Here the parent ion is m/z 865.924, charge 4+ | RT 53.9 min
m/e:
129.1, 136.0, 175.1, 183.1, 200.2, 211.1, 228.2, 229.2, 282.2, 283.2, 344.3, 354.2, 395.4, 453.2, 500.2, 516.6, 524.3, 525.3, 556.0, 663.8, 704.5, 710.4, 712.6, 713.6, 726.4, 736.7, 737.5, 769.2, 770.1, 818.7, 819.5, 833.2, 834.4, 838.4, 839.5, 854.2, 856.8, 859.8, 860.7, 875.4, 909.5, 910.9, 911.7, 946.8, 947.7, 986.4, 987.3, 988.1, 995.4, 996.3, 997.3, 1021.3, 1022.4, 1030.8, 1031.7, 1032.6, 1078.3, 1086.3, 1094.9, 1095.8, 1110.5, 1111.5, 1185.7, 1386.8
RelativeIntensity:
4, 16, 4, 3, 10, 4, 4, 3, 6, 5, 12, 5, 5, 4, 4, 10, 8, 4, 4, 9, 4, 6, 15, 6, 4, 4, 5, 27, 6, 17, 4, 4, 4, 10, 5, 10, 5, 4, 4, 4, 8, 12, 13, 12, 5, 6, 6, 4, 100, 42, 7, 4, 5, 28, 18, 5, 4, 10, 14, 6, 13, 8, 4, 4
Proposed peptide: SH[Carbamidomethyl]LEWQASGGYQAPANAVLGGYDNGRPVYVAR
Estimated probability: 0.35
Alternatives: [Carbamidomethyl]-SHLEWQASGGYQAPANAVLGGYDNGRPVYVAR, 0.35; something else, 0.30
Observed mass: 3459.667 Da
What each peak is, assuming the first:
m/z 136.0: imm. Y
m/z 175.1: y1
m/z 228.2: y2-18
m/z 282.2: b2
m/z 395.4: b3
m/z 516.6: y9^2
m/z 524.3: b4
m/z 663.8: y19^3
m/z 704.5: y6
m/z 710.4: b5
m/z 712.6: y13^2
m/z 769.2: y14^2
m/z 818.7: y15^2
m/z 838.4: b6
m/z 839.5: b6 iso1
m/z 854.2: y16^2
m/z 909.5: b7
m/z 910.9: y17^2
m/z 946.8: y18^2
m/z 995.4: y19^2
m/z 1030.8: y20^2
m/z 1094.9: y21^2
m/z 1110.5: b10
m/z 1111.5: b10 iso1

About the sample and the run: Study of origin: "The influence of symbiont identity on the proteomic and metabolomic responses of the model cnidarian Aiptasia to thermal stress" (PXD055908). The biological material was derived from Exaiptasia diaphana. Recorded for this sample: material: host tissue fraction (symbionts removed). Digestion was done with trypsin. Spectra from Orbitrap Fusion Lumos, fragmentation method HCD. Fragment m/z values are accurate only to about 0.5.